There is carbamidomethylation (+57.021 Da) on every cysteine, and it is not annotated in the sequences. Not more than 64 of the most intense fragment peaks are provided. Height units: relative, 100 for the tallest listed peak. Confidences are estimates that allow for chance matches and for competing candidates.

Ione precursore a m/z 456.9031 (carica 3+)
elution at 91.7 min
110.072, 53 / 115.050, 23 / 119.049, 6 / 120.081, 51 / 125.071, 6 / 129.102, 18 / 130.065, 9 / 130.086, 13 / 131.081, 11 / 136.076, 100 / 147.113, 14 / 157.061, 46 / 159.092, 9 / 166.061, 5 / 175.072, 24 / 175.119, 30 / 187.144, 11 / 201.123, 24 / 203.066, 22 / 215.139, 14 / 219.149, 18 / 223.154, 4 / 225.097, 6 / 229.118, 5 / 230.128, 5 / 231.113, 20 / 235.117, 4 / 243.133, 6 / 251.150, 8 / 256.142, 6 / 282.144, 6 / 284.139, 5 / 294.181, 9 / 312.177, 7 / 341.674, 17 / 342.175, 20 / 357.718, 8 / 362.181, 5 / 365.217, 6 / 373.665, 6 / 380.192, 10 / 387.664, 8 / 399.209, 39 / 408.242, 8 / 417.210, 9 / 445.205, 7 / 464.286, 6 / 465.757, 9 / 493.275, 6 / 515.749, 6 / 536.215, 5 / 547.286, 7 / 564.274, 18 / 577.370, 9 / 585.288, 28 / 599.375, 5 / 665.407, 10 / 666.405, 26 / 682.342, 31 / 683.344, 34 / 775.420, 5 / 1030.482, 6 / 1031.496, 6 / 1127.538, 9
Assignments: y1 +K = 147.113, y2 +F = 294.181, y3 +A = 365.217, y4 +V = 464.286, y5 +L = 577.370, y6^2 +H = 357.718, y7^2 +T = 408.242, y8^2 +D = 465.757, y9^2 +Y = 547.286, y1-18 = 129.102, y1-17 = 130.086, b4-18 = 536.215, b6-18^2 = 387.664, Imm-H = 110.072, Imm-F = 120.081, Imm-Y = 136.076
Leading candidate: QFYDTHLVAFK (99%)
Modifications: none | Chemical formula: C66H93N15O17 | Calculated mass: 1367.6874 Da | Mass error: +0.1 ppm | Bond coverage: 9 of 10 | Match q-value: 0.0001 | Measured neutral mass: 1367.687 Da

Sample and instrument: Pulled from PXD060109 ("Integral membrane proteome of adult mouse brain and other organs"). The sample material stems from Mus musculus. Conditions of this sample: genotype: wild type; material: lung; extract: integral membrane fraction (carbonate-extracted); time: adult. The digest was prepared with trypsin.